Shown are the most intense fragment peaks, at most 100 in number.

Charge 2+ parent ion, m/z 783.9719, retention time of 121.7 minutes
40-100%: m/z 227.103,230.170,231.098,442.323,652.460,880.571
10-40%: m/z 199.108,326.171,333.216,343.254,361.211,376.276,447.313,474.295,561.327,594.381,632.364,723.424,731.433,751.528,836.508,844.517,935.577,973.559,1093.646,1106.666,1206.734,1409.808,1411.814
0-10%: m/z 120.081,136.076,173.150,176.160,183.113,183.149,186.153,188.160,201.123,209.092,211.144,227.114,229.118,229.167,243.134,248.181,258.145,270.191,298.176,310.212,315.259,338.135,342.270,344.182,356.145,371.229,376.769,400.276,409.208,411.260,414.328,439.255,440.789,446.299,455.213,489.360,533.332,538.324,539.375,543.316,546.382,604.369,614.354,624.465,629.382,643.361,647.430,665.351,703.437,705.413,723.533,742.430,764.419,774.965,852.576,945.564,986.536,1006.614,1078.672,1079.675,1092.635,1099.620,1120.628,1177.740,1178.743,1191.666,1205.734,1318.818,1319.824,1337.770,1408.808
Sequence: (tmt)-MLSAVIEFAK(tmt) (confident)
Molecular formula: C67[13C]8H125N13[15N]2O18S | Calculated mass: 1565.9257 Da | Precursor mass error: +2.3 ppm | Bonds covered: 9 of 9 | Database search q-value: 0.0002 | Source protein: Acetylcholinesterase (Ace, P07140) | Residues: 547-556 | Organism: Drosophila melanogaster
Peaks accounted for:
y1 376.276
y2 447.313
y3 594.381
y4 723.424
y5 836.508
y6 935.577
y7 1006.614
y8 1093.646
y9 1206.734
b1 361.211
b2 474.295
b3 561.327
b4 632.364
b5 731.433
b6 844.517
b7 973.559
b8 1120.628
b9 1191.666
y4-H2O 705.413
y8-H2O++ 538.324
b3-H2O 543.316
b4-H2O 614.354
a1 333.216
a2 446.299
a3 533.332
a4 604.369
a5 703.437
a7 945.564
a8 1092.635
parent-H2O++ 774.965
int SAV 258.145
int LSAV 371.229
imm F 120.081
tag ion 230.170

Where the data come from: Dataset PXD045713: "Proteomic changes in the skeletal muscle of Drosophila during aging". In terms of species, the sample is from Drosophila melanogaster. Experimental condition: run type: fraction series; strain: w1118; material: thorax (skeletal muscle), male; mixed conditions: age 1 week and 8 weeks; fraction: 15. Digestion of the proteins employed trypsin. Recorded with HCD fragmentation (instrument: Orbitrap Fusion).